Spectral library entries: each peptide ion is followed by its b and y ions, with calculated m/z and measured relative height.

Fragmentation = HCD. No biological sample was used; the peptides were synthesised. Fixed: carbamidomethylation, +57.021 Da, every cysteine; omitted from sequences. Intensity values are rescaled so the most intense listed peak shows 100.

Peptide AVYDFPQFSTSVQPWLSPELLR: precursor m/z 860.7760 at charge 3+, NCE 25
171.11	13	b2
175.12	7	y1
314.19	4	y5++
334.18	5	b3
449.20	15	b4
555.82	79	y9++
596.27	27	b5
619.85	8	y10++
627.38	28	y5
669.38	4	y11++
714.41	47	y6
821.38	4	b7
827.50	33	y7
968.45	10	b8
993.03	15	y17++
1013.58	12	y8
1110.63	100	y9
1238.69	12	y10
1470.69	12	b13

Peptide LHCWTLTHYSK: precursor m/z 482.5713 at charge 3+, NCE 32
147.11	25	y1
199.11	3	y3++
234.14	21	y2
251.15	100	b2
267.64	23	y4++
299.13	2	b4++
318.16	18	y5++
349.66	3	b5++
374.70	4	y6++
397.21	54	y3
411.18	29	b3
425.23	3	y7++
456.72	1	b7++
518.27	5	y8++
525.25	5	b8++
534.27	46	y4
597.26	7	b4
598.28	20	y9++
635.31	65	y5
650.30	2	b10++
666.81	11	y10++
698.31	20	b5
748.40	31	y6
811.39	5	b6
849.45	35	y7
912.44	3	b7
1035.53	7	y8
1195.56	3	y9

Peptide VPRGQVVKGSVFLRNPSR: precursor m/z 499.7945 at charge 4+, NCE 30
175.12	17	y1
197.13	2	b2
269.66	5	b5++
319.19	6	b6++
359.20	3	y3
359.21	3	y9+++
420.91	14	y11+++
445.25	3	y7++
453.93	4	y12+++
461.29	2	b9++
473.25	3	y4
494.79	4	y8++
504.80	2	b10++
508.64	2	b14+++
538.30	24	y9++
538.31	24	b5
546.66	3	b15+++
554.34	1	b11++
566.81	100	y10++
600.68	2	y16+++
629.35	2	y5
630.86	79	y11++
633.03	37	y17+++
637.38	31	b6
680.40	13	y12++
684.41	2	b13++
736.45	21	b7

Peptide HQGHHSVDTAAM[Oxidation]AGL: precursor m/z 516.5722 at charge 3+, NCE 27
132.10	18	y1
189.12	24	y2
260.16	12	y3
266.12	2	b2
299.14	1	b5++
342.65	2	b6++
392.19	1	b7++
407.20	2	y4
449.70	1	b8++
460.21	2	b4
500.22	6	b9++
535.74	33	b10++
571.26	100	b11++
597.26	2	b5
613.29	2	y12++
644.78	66	b12++
680.30	15	b13++
708.81	19	b14++
783.36	2	b7
898.39	1	b8
1070.48	2	b10
1141.51	3	b11

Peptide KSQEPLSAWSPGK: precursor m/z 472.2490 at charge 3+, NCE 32
147.11	11	y1
204.13	13	y2
216.13	3	b2
237.12	3	b4++
285.65	5	b5++
287.65	3	y5++
301.19	100	y3
323.17	2	y6++
342.19	1	b6++
344.19	5	b3
385.71	3	b7++
388.22	46	y4
471.76	4	y9++
473.24	67	b4
570.29	37	b5
574.30	30	y5
606.31	1	b11++
645.34	18	y6
683.37	16	b6
732.37	46	y7
770.40	6	b7
841.44	6	b8
845.45	2	y8
942.50	1	y9

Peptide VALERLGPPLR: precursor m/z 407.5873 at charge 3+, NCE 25
171.11	10	b2
175.12	2	y1
241.66	1	y4++
270.17	1	y5++
284.20	1	b3
285.17	1	b5++
288.20	1	y2
341.72	1	b6++
370.23	1	b7++
385.26	2	y3
404.76	3	y7++
413.24	1	b4
418.75	1	b8++
469.28	12	y8++
482.31	2	y4
525.82	100	y9++
539.33	1	y5
561.34	100	y10++
569.34	1	b5
652.41	1	y6
682.42	1	b6
739.45	1	b7

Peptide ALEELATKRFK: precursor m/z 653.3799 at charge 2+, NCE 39
147.11	26	y1
185.13	91	b2
294.18	8	y2
314.17	25	b3
443.21	14	b4
450.28	21	y3
578.38	22	y4
679.42	50	y5
750.46	100	y6
863.55	67	y7
992.59	58	y8
1121.63	56	y9

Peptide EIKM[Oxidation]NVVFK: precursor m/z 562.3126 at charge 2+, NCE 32
147.11	63	y1
243.13	7	b2
294.18	100	y2
366.19	2	b6++
371.23	2	b3
393.25	20	y3
441.25	46	y7++
492.32	5	y4
497.79	21	y8++
518.26	1	b4
606.36	16	y5
731.38	9	b6
753.40	30	y6
830.44	4	b7
881.49	29	y7
977.51	2	b8